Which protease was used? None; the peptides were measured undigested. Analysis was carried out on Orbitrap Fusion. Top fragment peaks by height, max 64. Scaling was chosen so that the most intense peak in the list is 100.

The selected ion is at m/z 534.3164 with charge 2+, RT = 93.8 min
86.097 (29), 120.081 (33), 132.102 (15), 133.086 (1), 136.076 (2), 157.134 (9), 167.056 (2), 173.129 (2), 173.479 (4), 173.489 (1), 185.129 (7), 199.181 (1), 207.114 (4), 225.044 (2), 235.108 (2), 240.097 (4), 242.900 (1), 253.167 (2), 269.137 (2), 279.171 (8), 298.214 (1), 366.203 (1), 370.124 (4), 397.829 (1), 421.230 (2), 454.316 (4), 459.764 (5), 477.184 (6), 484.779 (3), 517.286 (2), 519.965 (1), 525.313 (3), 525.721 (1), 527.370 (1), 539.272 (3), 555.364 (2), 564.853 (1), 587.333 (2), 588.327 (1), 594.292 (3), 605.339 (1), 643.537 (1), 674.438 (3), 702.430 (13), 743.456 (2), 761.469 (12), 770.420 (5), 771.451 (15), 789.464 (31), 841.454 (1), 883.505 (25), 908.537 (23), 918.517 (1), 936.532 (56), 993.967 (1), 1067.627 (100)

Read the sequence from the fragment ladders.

Charge 2+ and m/z 534.3164 put the neutral mass of the precursor at 1066.618 Da.

y ladder from the C-terminus, baseline water + proton = 19.018:
y1 132.102: +113.084 = L/I
y2 279.171: +147.069 = F
y3 366.203: +87.032 = S
y(n) 770.420: +404.217 = a gap, left open
y(n) 883.505: +113.085 = L/I
The gap from the last y ion to the whole peptide (MH+) is 184.12, which corresponds to possibly A + L/I (order not shown)

b-ion ladder, read starting at the N-terminus, from a single proton (1.007):
b2 185.129: +184.122 = possibly A + L/I (order not shown)
b3 298.214: +113.085 = L/I
b4 454.316: +156.102 = R
b5 555.364: +101.048 = T
b6 702.430: +147.066 = F
b7 789.464: +87.034 = S
b8 936.532: +147.068 = F
Interval from the last b ion to the full peptide (MH+ less H2O): 113.08 = L/I

Together the steps give <184.122>LRTFSFL, with each open stretch written as its mass. I and L are not distinguished.

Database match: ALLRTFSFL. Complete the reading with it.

Gap 184.122 -> AL (184.121)
Total: 1066.618 Da calculated, 1066.618 Da from the precursor.

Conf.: 0.99
Assigned peaks:
immonium L/I 86.097
immonium F 120.081
y1+ 132.102
a2+ 157.134
b2+ 185.129
FS-CO internal 207.114
FS internal 235.108
y2+ 279.171
b3+ 298.214
y3+ 366.203
b4+ 454.316
b8-H2O++ 459.764
parent-H2O++ 525.313
a5+ 527.370
b5+ 555.364
a6+ 674.438
b6+ 702.430
a7+ 761.469
y6+ 770.420
b7-H2O+ 771.451
b7+ 789.464
y7+ 883.505
a8+ 908.537
b8-H2O+ 918.517
b8+ 936.532
parent+ 1067.627